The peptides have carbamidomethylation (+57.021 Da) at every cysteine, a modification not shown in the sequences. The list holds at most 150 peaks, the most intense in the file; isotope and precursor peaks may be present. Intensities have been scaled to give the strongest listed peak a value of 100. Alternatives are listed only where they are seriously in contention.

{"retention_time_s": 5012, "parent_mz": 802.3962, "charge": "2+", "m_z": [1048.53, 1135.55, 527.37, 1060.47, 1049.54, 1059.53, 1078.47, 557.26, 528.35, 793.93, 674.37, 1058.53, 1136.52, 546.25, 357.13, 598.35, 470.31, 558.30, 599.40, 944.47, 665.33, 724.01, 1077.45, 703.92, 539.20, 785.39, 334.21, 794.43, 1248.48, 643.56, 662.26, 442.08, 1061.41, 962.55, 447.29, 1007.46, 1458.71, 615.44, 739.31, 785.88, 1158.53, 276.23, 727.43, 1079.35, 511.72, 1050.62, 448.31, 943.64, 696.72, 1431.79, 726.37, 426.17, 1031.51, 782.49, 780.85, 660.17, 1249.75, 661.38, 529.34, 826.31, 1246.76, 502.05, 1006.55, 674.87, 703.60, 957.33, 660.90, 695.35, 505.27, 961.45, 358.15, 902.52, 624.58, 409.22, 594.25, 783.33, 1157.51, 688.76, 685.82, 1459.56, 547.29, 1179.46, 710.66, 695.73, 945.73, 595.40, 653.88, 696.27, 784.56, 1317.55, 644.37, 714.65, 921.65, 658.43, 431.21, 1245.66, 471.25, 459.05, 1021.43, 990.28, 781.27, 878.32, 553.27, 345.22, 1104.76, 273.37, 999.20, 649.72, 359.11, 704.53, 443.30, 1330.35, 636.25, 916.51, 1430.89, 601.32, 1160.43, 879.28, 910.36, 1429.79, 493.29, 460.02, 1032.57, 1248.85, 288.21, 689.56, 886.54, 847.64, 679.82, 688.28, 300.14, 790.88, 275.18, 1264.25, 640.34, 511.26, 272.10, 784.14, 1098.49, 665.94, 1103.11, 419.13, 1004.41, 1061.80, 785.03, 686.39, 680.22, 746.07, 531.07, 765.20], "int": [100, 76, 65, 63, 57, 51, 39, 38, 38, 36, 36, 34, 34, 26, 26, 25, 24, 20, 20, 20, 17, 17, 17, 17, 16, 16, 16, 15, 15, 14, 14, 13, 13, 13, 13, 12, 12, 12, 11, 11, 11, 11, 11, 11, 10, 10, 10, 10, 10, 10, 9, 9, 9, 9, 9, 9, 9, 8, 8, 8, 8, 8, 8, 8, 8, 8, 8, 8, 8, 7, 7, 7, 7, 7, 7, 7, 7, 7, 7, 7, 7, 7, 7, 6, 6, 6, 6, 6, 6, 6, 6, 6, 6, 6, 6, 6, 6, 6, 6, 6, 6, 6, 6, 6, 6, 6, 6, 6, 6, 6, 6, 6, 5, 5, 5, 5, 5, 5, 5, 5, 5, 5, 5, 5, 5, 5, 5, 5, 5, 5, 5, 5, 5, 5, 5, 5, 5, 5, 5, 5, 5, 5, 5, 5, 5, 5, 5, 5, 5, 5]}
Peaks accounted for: 288.21 (y2), 527.37 (y5), 598.35 (y6), 726.37 (y7), 886.54 (y8), 1058.53 (y10), 334.21 (b3), 447.29 (b4), 546.25 (b5), 878.32 (b8), 1006.55 (b9), 1077.45 (b10), 1245.66 (b12), 1429.79 (b14), 1059.53 (b10-18), 1060.47 (b10-17), 419.13 (a4), 547.29 (b5+i), 1061.41 (b10-17+i), 1430.89 (b14+i)
Best hit: FADLVDGCQAPAALR
Chance of being right: 99%
PTMs: only the fixed ones
Theoretical neutral mass: 1602.7824 Da
Explained intensity: 21%
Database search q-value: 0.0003
Protein match: Formin-like protein (AB1Y20_011690, A0AB34IK45)
Protein positions: 408-422
Neutral mass: 1602.778 Da
Order taken from the database: F1-D3, D6-G7, P11-A12

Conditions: Organism of origin: Prymnesium parvum. Sample details: strain: 12B1; material: lyophilized cell pellet; extract: tryptic peptides (urea/SDS lysate). Proteins were proteolysed with trypsin. How were the spectra acquired? On Orbitrap Fusion, using CID. Low-resolution MS/MS; allow 0.5 m/z on fragment masses.